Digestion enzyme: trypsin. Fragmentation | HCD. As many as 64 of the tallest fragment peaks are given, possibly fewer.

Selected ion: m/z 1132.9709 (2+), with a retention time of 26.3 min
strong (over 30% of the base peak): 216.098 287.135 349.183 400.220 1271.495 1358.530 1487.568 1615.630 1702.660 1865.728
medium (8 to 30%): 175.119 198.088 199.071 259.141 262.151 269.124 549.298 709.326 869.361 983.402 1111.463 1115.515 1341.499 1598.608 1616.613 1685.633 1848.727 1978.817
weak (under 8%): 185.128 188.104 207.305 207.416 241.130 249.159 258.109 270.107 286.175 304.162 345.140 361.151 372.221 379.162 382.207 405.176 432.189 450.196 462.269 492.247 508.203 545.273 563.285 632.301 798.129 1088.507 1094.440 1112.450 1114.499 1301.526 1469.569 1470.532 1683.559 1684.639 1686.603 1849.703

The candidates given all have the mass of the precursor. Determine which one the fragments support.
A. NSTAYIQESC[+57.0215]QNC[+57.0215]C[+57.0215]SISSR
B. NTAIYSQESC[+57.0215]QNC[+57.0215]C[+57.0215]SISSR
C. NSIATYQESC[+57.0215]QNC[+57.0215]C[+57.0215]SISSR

B, namely NTAIYSQESC[+57.0215]QNC[+57.0215]C[+57.0215]SISSR. Matched b and y ions by option: 13 for A, 20 for B and 13 for C.

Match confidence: confident
What each peak is: [(175.119, "y1"), (185.128, "AI internal"), (188.104, "a2"), (198.088, "b2-H2O"), (199.071, "b2-NH3"), (216.098, "b2"), (258.109, "QE internal"), (259.141, "a3"), (262.151, "y2"), (269.124, "b3-H2O"), (270.107, "b3-NH3"), (286.175, "TAI internal"), (287.135, "b3"), (345.140, "SQE internal"), (349.183, "y3"), (361.151, "YSQ-H2O internal"), (379.162, "YSQ internal"), (382.207, "b4-H2O"), (400.220, "b4"), (462.269, "y4"), (492.247, "IYSQ internal"), (508.203, "YSQE internal"), (545.273, "b5-H2O"), (549.298, "y5"), (563.285, "b5"), (632.301, "b6-H2O"), (709.326, "y6"), (869.361, "y7"), (983.402, "y8"), (1094.440, "y9-NH3"), (1111.463, "y9"), (1271.495, "y10"), (1341.499, "y11-NH3"), (1358.530, "y11"), (1469.569, "y12-H2O"), (1470.532, "y12-NH3"), (1487.568, "y12"), (1598.608, "y13-NH3"), (1615.630, "y13"), (1684.639, "y14-H2O"), (1685.633, "y14-NH3"), (1702.660, "y14"), (1865.728, "y15"), (1978.817, "y16")]